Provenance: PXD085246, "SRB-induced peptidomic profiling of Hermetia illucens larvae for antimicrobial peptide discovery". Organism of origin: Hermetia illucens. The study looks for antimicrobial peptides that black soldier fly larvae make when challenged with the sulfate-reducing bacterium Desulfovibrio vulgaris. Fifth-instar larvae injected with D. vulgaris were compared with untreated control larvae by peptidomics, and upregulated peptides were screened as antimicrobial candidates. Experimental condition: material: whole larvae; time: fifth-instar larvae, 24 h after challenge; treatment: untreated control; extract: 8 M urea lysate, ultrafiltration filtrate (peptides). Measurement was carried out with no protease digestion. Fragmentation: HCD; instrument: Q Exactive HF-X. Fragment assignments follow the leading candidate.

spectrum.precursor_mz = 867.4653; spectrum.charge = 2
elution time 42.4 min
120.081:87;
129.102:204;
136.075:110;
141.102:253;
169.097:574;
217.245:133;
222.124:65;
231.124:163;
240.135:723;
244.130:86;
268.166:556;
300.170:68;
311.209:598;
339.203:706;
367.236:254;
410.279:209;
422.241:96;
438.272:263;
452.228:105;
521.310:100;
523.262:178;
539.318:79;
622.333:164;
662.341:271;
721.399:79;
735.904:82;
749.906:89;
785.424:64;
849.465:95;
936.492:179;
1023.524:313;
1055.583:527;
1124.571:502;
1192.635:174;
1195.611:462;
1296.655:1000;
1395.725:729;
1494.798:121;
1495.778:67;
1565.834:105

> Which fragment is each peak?
136.075 (immonium Y); 141.102 (a2); 169.097 (b2); 222.124 (b3-18); 240.135 (b3); 268.166 (int. PAV); 311.209 (a4); 339.203 (b4); 367.236 (int. PAVV); 410.279 (a5); 438.272 (b5); 452.228 (y3); 521.310 (b6-18); 523.262 (y4); 539.318 (b6); 622.333 (y5); 721.399 (y6); 849.465 (y7); 936.492 (y8); 1023.524 (y9); 1124.571 (y10); 1195.611 (y11); 1296.655 (y12); 1395.725 (y13); 1494.798 (y14); 1565.834 (y15)

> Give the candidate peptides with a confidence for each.
APAVVTATSSQVVARNY
ID confidence: 99%
Other candidates: none